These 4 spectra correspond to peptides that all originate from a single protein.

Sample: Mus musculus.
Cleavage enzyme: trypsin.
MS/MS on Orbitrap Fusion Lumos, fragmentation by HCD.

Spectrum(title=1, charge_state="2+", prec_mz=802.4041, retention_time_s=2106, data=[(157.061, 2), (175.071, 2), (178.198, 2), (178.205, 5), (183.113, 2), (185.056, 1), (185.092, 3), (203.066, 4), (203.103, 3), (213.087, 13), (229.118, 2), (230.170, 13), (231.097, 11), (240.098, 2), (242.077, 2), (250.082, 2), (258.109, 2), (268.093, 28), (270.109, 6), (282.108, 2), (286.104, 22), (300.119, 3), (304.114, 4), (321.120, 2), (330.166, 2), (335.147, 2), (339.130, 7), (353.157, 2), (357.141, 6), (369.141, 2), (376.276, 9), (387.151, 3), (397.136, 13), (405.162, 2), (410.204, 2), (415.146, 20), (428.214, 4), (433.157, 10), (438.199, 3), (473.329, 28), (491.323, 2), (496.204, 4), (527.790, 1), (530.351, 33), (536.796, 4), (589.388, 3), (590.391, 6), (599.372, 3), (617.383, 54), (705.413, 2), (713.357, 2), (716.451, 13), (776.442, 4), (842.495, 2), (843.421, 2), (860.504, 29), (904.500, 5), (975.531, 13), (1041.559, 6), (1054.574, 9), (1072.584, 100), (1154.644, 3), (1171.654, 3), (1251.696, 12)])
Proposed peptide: DSTEVPDGSVSGPK[TMT6plex] (99%)
Peak labels:
a2 175.071
b2-H2O 185.056
int. PD-CO 185.092
b2 203.066
int. TE-CO 203.103
int. PD 213.087
int. EV 229.118
tag ion 230.170
int. TE 231.097
int. PDG 270.109
b3-H2O 286.104
b3 304.114
int. TEV 330.166
int. PDGS 357.141
y1 376.276
a4 405.162
b4-H2O 415.146
b4 433.157
y2 473.329
y9-H2O++ 527.790
y3 530.351
y9++ 536.796
y4-H2O 599.372
y4 617.383
y5 716.451
y7-H2O 842.495
y7 860.504
y8 975.531
y9-H2O 1054.574
y9 1072.584
y10 1171.654

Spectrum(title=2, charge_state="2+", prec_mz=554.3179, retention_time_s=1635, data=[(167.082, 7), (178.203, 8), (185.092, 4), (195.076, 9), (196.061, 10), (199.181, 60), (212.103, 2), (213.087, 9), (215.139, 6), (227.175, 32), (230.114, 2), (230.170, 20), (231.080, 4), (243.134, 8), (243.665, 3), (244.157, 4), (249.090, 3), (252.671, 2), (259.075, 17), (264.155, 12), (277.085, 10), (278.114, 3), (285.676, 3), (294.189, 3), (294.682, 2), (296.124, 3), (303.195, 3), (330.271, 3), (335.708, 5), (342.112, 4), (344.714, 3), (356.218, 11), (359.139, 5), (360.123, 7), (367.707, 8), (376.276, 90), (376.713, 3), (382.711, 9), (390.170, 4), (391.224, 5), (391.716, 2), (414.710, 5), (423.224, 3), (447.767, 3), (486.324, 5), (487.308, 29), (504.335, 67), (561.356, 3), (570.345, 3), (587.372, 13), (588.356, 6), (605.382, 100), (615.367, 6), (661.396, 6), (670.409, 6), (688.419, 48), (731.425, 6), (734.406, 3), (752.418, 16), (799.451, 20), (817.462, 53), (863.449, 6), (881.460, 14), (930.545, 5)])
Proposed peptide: LLEM[Oxidation]TQK[TMT6plex] (99%)
Peak labels:
a2 199.181
int. TQ-H2O 212.103
int. LE-CO 215.139
b2 227.175
int. TQ 230.114
tag ion 230.170
int. M[Oxidation]T-H2O 231.080
int. LE 243.134
int. M[Oxidation]T 249.090
int. EM[Oxidation]-H2O 259.075
int. EM[Oxidation] 277.085
y4-CH4SO++ 344.714
b3 356.218
y4-H2O++ 367.707
y1 376.276
y4++ 376.713
int. LEM[Oxidation] 390.170
y2-H2O 486.324
y2-NH3 487.308
y2 504.335
y3-H2O 587.372
y3-NH3 588.356
y3 605.382
y4-CH4SO 688.419
y4-H2O 734.406
y4 752.418
y5-CH4SO 817.462
y5-H2O 863.449
y5 881.460
y6-CH4SO 930.545

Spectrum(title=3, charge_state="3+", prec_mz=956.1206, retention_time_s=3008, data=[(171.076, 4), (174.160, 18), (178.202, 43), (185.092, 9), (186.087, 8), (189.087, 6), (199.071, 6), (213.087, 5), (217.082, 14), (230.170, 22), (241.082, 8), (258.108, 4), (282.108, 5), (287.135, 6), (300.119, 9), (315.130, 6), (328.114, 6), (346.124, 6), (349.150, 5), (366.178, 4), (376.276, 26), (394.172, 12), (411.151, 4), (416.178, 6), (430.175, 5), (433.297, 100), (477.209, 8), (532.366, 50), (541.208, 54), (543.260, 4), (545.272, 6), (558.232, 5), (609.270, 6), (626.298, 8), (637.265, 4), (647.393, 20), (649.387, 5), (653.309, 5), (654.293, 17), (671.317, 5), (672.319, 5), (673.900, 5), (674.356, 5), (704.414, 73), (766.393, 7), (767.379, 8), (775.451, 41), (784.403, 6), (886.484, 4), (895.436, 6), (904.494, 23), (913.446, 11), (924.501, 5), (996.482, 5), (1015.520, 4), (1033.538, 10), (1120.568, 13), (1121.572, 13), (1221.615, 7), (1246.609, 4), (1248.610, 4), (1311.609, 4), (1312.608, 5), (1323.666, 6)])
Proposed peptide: QPANM[Oxidation]ILETGQESETTSEEAGDVGK[TMT6plex] (99%)
Peak labels:
int. TS-H2O 171.076
int. AN 186.087
int. TS 189.087
int. ES-H2O 199.071
int. ES 217.082
tag ion 230.170
int. QE 258.108
int. TGQ 287.135
int. GQE 315.130
int. ESE-H2O 328.114
int. ESE 346.124
y1 376.276
b4-NH3 394.172
int. ETGQ 416.178
int. PANM[Oxidation] 430.175
y2 433.297
y3 532.366
b5-NH3 541.208
int. PANM[Oxidation]I 543.260
b5 558.232
y4 647.393
b6-H2O 653.309
b6-NH3 654.293
b6 671.317
y5 704.414
b7-H2O 766.393
b7-NH3 767.379
y6 775.451
b7 784.403
y7-H2O 886.484
b8-H2O 895.436
y7 904.494
b8 913.446
b9-H2O 996.482
y8-H2O 1015.520
y8 1033.538
y9 1120.568
y9 isotope 1121.572
y10 1221.615
y23-NH3++ 1312.608

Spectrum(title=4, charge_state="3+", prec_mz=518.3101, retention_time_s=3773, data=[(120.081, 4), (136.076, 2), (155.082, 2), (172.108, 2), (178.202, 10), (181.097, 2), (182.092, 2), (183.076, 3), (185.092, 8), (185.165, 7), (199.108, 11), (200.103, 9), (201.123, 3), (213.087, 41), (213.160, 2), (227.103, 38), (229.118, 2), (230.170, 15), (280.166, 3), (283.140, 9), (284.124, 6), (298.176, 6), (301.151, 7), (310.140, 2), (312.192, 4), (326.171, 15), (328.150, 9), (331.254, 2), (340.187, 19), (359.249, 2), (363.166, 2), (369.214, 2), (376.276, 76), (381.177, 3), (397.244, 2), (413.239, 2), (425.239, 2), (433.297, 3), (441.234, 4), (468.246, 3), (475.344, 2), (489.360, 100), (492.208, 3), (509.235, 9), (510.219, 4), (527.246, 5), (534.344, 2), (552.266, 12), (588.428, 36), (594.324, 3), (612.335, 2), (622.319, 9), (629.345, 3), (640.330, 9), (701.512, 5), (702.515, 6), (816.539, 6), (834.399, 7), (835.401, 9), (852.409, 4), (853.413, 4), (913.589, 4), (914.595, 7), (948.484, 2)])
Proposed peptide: QATPEIPDIVLK[TMT6plex] (99%)
Peak labels:
a2 172.108
int. TP-H2O 181.097
b2-H2O 182.092
b2-NH3 183.076
int. PD-CO 185.092
int. IV-CO 185.165
int. TP 199.108
b2 200.103
int. DI-CO 201.123
int. PD 213.087
int. IV 213.160
int. PE 227.103
int. DI 229.118
tag ion 230.170
b3-H2O 283.140
b3-NH3 284.124
b3 301.151
int. TPE-H2O 310.140
int. IPD 326.171
int. TPE 328.150
int. PEI 340.187
y1-NH3 359.249
y1 376.276
b4-NH3 381.177
int. PDIV 425.239
int. TPEI 441.234
y2 489.360
b5-H2O 509.235
b5-NH3 510.219
b5 527.246
int. PEIPD 552.266
y3 588.428
a6 612.335
b6-H2O 622.319
b6 640.330
y4 701.512
y5 816.539
b8-H2O 834.399
b8 852.409
y6 913.589

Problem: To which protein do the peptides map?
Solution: Transport and Golgi organization protein 1 homolog (Mia3, Q8BI84).